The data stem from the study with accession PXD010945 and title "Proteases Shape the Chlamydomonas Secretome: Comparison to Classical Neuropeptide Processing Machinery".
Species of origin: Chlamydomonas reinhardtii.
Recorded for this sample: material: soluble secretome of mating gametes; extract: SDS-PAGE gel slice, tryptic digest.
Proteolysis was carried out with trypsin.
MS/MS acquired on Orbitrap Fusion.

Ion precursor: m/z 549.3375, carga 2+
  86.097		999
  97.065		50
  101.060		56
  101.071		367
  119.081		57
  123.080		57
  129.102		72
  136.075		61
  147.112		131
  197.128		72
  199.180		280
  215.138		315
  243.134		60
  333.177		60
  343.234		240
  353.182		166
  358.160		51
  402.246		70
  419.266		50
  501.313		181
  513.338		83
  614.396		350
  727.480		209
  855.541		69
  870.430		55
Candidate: ELQILVLNR
Assignment confidence: near certain
Runners-up: nothing close
Calculated monoisotopic mass: 1096.6604 Da
Precursor mass error: +0.0 ppm
Backbone bonds with an ion: 5 of 8
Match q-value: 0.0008
Protein match: Pherophorin domain-containing protein (CHLRE_06g263700v5, A0A2K3DMU5)
Location: 121-129
Protein's organism: Chlamydomonas reinhardtii
Stretches of unproven order: E1-L2, L7-R9
Assigned peaks:
y3 +LNR 402.246
y4 +V 501.313
y5 +L 614.396
y6 +I 727.480
y7 +Q 855.541
b2 +EL 243.134
b3-H2O 353.182
a2 215.138
imm(L/I) 86.097
imm(Q) 101.071